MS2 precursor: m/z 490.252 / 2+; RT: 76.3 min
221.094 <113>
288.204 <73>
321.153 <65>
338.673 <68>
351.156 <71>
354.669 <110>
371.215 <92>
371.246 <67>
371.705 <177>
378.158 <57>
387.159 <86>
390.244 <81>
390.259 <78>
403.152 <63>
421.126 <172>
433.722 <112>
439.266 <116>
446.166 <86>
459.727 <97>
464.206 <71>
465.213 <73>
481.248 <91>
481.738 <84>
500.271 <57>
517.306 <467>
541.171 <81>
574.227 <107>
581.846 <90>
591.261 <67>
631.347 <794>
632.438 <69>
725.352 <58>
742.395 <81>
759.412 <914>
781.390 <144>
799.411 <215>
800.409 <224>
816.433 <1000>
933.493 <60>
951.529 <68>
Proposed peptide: YGQNQTIR - very strong
Modified residues: none
Backbone bonds with an ion: 6 of 7
Observed mass: 978.489 Da
Fragment ions:
y2: 288.204
y4: 517.306
y5: 631.347
y6: 759.412
y7: 816.433
b2: 221.094
b5: 591.261
y3-H2O: 371.246
y6-NH3: 742.395
y7-NH3: 799.411
b4-NH3: 446.166
b5-NH3: 574.227
a3: 321.153
precursor-H2O++: 481.248
precursor-NH3++: 481.738

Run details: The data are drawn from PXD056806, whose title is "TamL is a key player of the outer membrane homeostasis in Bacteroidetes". Species sampled: Flavobacterium johnsoniae. Recorded for this sample: medium: CYE medium. The proteins were cleaved with trypsin. The instrument in this experiment was timsTOF Pro.